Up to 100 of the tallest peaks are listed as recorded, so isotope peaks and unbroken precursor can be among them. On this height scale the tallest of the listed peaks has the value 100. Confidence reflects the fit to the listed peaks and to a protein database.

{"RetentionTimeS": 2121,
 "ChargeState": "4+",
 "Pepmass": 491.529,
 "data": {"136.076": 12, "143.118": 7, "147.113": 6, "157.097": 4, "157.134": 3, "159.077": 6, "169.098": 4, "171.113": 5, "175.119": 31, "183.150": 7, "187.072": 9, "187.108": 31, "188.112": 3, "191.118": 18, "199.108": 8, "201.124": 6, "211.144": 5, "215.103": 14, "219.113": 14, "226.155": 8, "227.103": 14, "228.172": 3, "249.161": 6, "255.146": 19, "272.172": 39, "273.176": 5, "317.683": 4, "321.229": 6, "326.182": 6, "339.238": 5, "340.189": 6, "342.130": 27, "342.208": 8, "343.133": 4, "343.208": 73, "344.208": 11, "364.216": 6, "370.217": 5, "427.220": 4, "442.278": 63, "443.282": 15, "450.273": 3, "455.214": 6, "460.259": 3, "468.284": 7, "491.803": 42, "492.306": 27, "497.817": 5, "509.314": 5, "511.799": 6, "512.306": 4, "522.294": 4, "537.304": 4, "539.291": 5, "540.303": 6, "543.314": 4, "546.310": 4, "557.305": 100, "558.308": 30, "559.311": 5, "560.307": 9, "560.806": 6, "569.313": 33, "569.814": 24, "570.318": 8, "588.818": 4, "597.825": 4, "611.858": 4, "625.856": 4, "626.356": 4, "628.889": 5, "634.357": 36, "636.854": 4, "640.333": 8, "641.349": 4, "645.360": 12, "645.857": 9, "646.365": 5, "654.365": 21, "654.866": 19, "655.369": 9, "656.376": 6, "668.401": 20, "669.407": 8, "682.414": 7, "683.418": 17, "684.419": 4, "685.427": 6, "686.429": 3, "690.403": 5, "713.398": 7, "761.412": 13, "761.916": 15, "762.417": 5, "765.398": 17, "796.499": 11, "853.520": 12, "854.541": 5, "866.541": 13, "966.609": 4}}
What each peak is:
int LG-CO 143.118
int GV 157.097
int AP 169.098
int LG 171.113
y1 175.119
int PL-CO 183.150
int VD-CO 187.108
int VD-CO iso1 188.112
int PE-CO 199.108
int TV 201.124
int PL 211.144
int VD 215.103
b2 226.155
int PE 227.103
int VK 228.172
y2-NH3 255.146
y2 272.172
y2 iso1 273.176
b3-H2O 321.229
y3-NH3 326.182
b3 339.238
int PLE 340.189
int PED 342.130
int PED iso1 343.133
y3 343.208
y3 iso1 344.208
y4 442.278
y4 iso1 443.282
b4-H2O 450.273
int PEDL 455.214
b4 468.284
b9(2+) 511.799
y5-H2O 539.291
int PLETV 540.303
y5 557.305
y5 iso1 558.308
y5 iso2 559.311
b10-H2O(2+) 560.307
b10-H2O(2+) iso1 560.806
b10(2+) 569.313
b10(2+) iso1 569.814
b10(2+) iso2 570.318
b11(2+) 625.856
b11(2+) iso1 626.356
b12-H2O(2+) 645.360
b12-H2O(2+) iso1 645.857
b12(2+) 654.365
b12(2+) iso1 654.866
b12(2+) iso2 655.369
b6 668.401
b6 iso1 669.407
y7 713.398
b14(2+) 761.412
b14(2+) iso1 761.916
b14(2+) iso2 762.417
b7 796.499
Putative peptide: KPLETVKPEDLGVDVAPR (confidence 0.99)
Modifications: none | Elemental formula: C87H147N23O28 | Backbone bonds with an ion: 14 of 17 | Measured neutral mass: 1962.087 Da

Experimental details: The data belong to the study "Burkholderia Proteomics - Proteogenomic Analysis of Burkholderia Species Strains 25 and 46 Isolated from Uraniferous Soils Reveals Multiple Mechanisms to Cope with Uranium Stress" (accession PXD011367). Source species: Burkholderia sp. H5.7(2011). Cell pellets lysed in SDS buffer with freeze-thaw and bead beating; SDS-PAGE lanes cut into four sections, in-gel trypsin digestion; nanoLC C18 60 min gradient, Q Exactive HF data-dependent MS/MS; three technical replicates. Sample conditions: strain: SRS-46; genome: SAMN08567954; material: cells; treatment: uranyl nitrate; dose: 1000 µM uranium; time: 1 day; medium: 4 M medium with 0.04% yeast extract. Proteins were digested with trypsin.